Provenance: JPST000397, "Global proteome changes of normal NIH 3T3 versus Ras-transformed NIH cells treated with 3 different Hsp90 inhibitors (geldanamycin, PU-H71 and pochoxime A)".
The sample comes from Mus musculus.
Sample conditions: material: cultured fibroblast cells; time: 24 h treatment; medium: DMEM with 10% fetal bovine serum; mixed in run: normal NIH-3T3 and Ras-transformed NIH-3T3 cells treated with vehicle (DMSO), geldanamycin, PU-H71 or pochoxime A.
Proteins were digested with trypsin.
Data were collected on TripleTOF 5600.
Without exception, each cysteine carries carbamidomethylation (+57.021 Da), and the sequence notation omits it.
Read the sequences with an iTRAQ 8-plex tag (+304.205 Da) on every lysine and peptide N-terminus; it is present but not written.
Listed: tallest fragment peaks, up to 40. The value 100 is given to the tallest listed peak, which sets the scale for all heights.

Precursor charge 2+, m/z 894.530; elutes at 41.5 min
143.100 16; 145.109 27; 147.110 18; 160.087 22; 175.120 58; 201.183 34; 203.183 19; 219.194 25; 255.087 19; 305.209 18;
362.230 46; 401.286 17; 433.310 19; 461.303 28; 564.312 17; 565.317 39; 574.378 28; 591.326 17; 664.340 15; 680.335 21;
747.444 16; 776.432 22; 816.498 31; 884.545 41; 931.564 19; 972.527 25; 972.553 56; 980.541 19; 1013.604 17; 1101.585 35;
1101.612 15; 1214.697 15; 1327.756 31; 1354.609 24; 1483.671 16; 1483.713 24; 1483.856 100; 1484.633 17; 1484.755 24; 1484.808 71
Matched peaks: 175.120 (y1 +R), 401.286 (y3 +II), 776.432 (y6 +YPD), 972.553 (y8 +PV), 1101.585 (y9 +E), 1214.697 (y10 +I), 1327.756 (y11 +L), 362.230 (b1 +G), 461.303 (b2 +V), 574.378 (b3 +L), 816.498 (b5 +IE), 433.310 (a2), 305.209 (tag ion)
Candidate sequences: {"GVLIEPVYPDIIR": "almost certain"}
Molecular formula: C77[13C]7H138N19[15N]O22 | Monoisotopic mass: 1787.0500 Da | Intensity explained: 36% | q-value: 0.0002 | Residues whose order the peaks leave open: P6-V7, Y8-D10